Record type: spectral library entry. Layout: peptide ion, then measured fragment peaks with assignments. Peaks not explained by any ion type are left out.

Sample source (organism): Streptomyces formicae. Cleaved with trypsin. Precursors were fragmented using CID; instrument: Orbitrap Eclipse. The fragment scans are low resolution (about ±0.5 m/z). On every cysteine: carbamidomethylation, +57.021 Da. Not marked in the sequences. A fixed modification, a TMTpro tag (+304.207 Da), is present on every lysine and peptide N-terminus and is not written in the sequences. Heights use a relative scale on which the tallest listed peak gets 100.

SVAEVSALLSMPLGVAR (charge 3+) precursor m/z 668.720
246.13	5 [y2]
402.25	4 [y4]
474.86	24 [b7²⁺]
531.39	100 [b8²⁺]
587.97	82 [b9²⁺]
612.41	85 [y6]
613.36	15 [y6 13C]
622.34	48 [b10-H2O²⁺]
631.51	71 [b10²⁺]
687.86	30 [b11-H2O²⁺]
691.39	3 [b4]
696.88	7 [b11²⁺]
743.41	40 [y7]
744.39	11 [y7 13C]
790.47	3 [b5]
830.46	47 [y8 or b14²⁺]
879.95	16 [b15²⁺]
925.55	3 [y9-H2O]
943.53	14 [y9]
944.50	5 [y9 13C]
948.50	7 [b7]
949.53	2 [b7 13C]
1056.64	3 [y10]
1061.55	3 [b8]
Probability correct: 99%

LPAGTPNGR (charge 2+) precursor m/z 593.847
390.27	14 [a1]
418.30	79 [b1]
426.21	4 [y4-NH3]
443.22	4 [y4]
558.56	13 [a3]
584.80	27 [precursor-H2O²⁺]
601.29	3 [y6]
744.46	11 [b5]
752.40	3 [y8-NH3]
769.42	100 [y8]
770.37	8 [y8 13C]
823.41	4 [b6-H2O]
955.44	2 [b7]
1012.52	4 [b8]
Probability correct: 99%

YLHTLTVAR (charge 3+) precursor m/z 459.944
359.67	8 [b3²⁺]
410.25	6 [b4²⁺]
446.34	6 [y4]
447.19	1 [y4 13C]
454.01	100 [precursor-H2O³⁺]
559.34	5 [y5]
581.29	8 [b2]
660.41	7 [y6]
661.40	2 [y6 13C]
Probability correct: 98%

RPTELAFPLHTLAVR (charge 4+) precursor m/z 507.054
175.14	4 [y1]
345.25	6 [y3]
458.35	19 [y4]
486.78	14 [b6²⁺]
490.03	10 [b10³⁺ or y13³⁺]
502.63	35 [precursor-H2O⁴⁺]
559.41	48 [y5]
560.33	100 [b7²⁺]
584.93	8 [b13³⁺]
608.84	10 [b8²⁺]
665.35	99 [b9²⁺]
678.42	21 [y6-H2O]
696.46	14 [y6]
Probability correct: 99%

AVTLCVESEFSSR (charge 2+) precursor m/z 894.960
376.27	36 [b1]
475.31	39 [b2]
496.27	23 [y4]
576.41	29 [b3]
689.43	28 [b4]
712.37	50 [y6]
821.48	11 [a5]
841.34	16 [y7]
849.50	47 [b5]
885.95	47 [precursor-H2O²⁺]
940.35	17 [y8]
948.53	22 [b6]
1077.62	48 [b7]
1100.45	59 [y9]
1213.54	45 [y10]
1275.76	11 [b9-H2O]
1293.70	29 [b9]
1314.61	100 [y11]
1315.56	17 [y11 13C]
1413.67	82 [y12]
1414.59	17 [y12 13C]
1614.78	12 [b12]
Probability correct: 99%

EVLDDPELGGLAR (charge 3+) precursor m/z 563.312
406.20	12 [a1]
406.73	25 [y8²⁺]
416.28	21 [y4]
464.71	10 [y9²⁺]
473.26	44 [y5]
487.21	7 [b6²⁺]
542.92	27 [b7-H2O²⁺]
551.77	33 [b7²⁺]
557.57	100 [precursor-H2O³⁺]
608.69	31 [b8²⁺]
636.94	17 [b9²⁺]
646.43	8 [b3]
761.58	8 [b4]
812.45	7 [y8]
876.47	10 [b5]
Probability correct: 99%